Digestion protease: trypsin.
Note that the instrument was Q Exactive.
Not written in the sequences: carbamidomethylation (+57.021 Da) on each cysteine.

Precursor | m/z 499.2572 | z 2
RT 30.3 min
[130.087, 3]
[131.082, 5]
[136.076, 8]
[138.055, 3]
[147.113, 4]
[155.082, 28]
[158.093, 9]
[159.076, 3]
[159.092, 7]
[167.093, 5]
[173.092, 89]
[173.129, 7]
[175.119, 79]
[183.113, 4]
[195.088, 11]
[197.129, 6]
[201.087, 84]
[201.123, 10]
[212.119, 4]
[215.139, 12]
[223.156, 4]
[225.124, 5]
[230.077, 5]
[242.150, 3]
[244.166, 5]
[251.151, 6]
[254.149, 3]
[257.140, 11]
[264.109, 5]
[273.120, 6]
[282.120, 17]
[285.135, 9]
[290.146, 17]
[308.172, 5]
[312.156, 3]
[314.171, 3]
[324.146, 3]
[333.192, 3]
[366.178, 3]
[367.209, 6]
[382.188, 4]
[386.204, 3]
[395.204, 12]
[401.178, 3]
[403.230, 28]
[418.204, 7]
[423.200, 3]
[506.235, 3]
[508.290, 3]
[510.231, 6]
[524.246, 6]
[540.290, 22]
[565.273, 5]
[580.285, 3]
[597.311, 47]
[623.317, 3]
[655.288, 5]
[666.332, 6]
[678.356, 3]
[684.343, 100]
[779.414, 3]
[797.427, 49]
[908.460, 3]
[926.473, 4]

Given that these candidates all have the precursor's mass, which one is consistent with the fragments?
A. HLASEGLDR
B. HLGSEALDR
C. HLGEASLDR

B; HLGSEALDR. Series b and y, matched ions: 4 for A, 7 for B and 5 for C.

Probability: 95%
Peak annotations:
175.119,y1
290.146,y2
403.230,y3
251.151,b2
308.172,b3
395.204,b4
524.246,b5
158.093,y1-NH3
273.120,y2-NH3
386.204,y3-NH3
506.235,b5-H2O
223.156,a2
367.209,a4
314.171,internal EAL